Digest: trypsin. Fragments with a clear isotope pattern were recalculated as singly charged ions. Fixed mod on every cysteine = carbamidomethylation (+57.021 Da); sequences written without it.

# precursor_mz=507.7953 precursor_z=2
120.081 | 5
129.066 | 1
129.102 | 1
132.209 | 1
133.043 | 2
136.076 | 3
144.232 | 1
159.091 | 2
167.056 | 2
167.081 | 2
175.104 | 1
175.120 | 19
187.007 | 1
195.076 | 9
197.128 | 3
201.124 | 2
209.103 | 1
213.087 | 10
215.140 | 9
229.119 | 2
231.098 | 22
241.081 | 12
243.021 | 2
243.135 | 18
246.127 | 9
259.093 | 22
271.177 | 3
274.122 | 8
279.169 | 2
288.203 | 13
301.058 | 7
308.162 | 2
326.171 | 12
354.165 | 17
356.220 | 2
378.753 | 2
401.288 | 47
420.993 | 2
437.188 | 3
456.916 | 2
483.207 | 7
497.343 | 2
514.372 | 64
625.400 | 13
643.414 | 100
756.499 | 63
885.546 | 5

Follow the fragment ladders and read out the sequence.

Precursor m/z = 507.7953, charge = 2+, neutral mass = 1013.576 Da.

From the C-terminus, the y series, with water plus one proton (19.018) as its origin:
y1 175.120: +156.102 = R
y2 288.203: +113.083 = L/I
y3 401.288: +113.085 = L/I
y4 514.372: +113.084 = L/I
y5 643.414: +129.042 = E
y6 756.499: +113.085 = L/I
y7 885.546: +129.047 = E
Last y ion to whole peptide (MH+): 129.04 = E

Matched peptide: EEIEILLR. Calculated mass: 1013.576 Da. These steps cannot tell L from I.

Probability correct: 0.99
Assignments: 643.414 y5 | 514.372 y4 | 756.499 y6 | 401.288 y3 | 259.093 b2 | 231.098 a2 | 175.120 y1 | 243.135 EI internal | 354.165 b3-H2O | 625.400 y5-H2O | 288.203 y2 | 241.081 b2-H2O | 215.140 EI-CO internal | 483.207 b4-H2O | 885.546 y7 | 271.177 y2-NH3 | 378.753 y6²⁺ | 356.220 IEI internal | 497.343 y4-NH3